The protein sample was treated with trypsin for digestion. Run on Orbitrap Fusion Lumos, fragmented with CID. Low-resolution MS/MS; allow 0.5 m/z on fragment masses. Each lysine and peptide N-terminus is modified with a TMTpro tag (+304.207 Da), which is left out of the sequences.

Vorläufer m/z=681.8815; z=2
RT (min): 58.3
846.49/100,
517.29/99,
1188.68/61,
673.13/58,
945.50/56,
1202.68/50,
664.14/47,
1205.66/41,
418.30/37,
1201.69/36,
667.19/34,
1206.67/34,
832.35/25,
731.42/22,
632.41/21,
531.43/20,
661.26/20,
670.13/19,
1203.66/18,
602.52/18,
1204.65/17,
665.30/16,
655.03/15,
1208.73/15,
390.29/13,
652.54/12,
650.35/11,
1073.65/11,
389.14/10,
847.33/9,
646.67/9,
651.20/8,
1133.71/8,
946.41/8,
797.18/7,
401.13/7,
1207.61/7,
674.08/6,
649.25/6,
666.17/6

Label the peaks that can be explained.
517.29 (y4), 632.41 (y5), 832.35 (y7), 945.50 (y8), 531.43 (b2), 602.52 (b3), 731.42 (b4), 846.49 (b5), 1073.65 (b7), 1188.68 (b8), 401.13 (y3-17), 390.29 (a1), 418.30 (b1 or y3), 673.13 (precursor-18^2), 847.33 (b5 isotope), 946.41 (y8 isotope)

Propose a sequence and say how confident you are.
1) LIAEDVQDR [99%]

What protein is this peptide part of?
Small ribosomal subunit protein eS1 (RpS3A, P55830), residues 89 to 97.

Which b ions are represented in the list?
b2, b3, b4, b5, b7 and b8.